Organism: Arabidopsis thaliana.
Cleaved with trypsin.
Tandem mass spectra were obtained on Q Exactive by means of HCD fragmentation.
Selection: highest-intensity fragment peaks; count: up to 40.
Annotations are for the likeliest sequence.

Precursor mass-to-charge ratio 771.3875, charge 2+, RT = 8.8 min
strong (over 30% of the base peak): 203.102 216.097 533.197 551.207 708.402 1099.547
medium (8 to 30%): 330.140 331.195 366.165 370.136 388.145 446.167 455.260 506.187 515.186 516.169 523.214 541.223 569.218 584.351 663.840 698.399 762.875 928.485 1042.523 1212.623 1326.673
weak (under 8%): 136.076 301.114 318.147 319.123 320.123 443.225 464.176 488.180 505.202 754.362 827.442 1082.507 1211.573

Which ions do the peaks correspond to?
{"b2": 216.097, "b3": 330.140, "y3": 331.195, "b4": 443.225, "y5": 584.351, "y12²⁺": 663.840, "y6": 698.399, "precursor-NH3²⁺": 762.875, "y7": 827.442, "y8": 928.485, "y9": 1042.523, "y10": 1099.547, "b11": 1211.573, "y11": 1212.623, "y12": 1326.673}

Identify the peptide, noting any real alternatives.
SQNLGNTENPRPSK, 0.99

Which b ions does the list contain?
b2, b3, b4 and b11.